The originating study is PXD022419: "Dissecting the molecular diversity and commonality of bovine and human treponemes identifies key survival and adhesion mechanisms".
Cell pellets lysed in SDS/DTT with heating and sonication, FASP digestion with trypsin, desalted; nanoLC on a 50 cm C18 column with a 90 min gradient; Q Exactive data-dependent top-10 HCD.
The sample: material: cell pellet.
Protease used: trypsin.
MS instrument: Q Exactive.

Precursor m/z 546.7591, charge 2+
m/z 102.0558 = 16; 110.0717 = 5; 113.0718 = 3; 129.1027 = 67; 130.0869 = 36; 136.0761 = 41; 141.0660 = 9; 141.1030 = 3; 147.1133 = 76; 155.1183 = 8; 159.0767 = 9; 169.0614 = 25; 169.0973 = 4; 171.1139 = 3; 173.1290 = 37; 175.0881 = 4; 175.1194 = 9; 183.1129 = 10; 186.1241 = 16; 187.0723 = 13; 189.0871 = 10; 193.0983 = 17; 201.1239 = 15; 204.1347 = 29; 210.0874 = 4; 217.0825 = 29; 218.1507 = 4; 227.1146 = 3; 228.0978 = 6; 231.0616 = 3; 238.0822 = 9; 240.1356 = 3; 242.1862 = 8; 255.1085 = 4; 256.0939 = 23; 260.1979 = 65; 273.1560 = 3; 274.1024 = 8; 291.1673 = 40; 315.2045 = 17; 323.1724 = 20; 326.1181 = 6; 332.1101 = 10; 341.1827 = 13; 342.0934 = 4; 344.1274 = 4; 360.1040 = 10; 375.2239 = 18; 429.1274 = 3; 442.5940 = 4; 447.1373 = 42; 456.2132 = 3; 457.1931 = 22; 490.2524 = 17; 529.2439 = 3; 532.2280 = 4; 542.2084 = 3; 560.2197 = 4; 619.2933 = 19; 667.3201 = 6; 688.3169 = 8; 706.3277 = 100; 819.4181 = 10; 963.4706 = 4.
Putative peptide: EGSLSEDDLK
Assignment confidence: 0.99
Other possibilities: none
Modified residues: none
Elemental formula: C44H73N11O21
Calculated monoisotopic mass: 1091.4982 Da
Intensity explained: 67%
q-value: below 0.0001
Protein match: Ribosome-recycling factor (frr, A0A0B7GRI9)
Precursor neutral mass: 1091.504 Da
Residues whose order the peaks leave open: none
Peak annotations: [(147.1133, "y1"), (260.1979, "y2"), (375.2239, "y3"), (490.2524, "y4"), (619.2933, "y5"), (706.3277, "y6"), (819.4181, "y7"), (963.4706, "y9"), (187.0723, "b2"), (274.1024, "b3"), (129.1027, "y1-H2O"), (130.0869, "y1-NH3"), (242.1862, "y2-H2O"), (688.3169, "y6-H2O"), (169.0614, "b2-H2O"), (256.0939, "b3-H2O"), (456.2132, "b5-H2O"), (102.0558, "a1"), (159.0767, "a2"), (173.1290, "int(SL-CO)"), (183.1129, "int(SL-H2O)"), (189.0871, "int(SE-CO)"), (201.1239, "int(SL)"), (217.0825, "int(SE)"), (231.0616, "int(DD)"), (332.1101, "int(SED)"), (342.0934, "int(EDD-H2O)"), (360.1040, "int(EDD)"), (447.1373, "int(SEDD)")]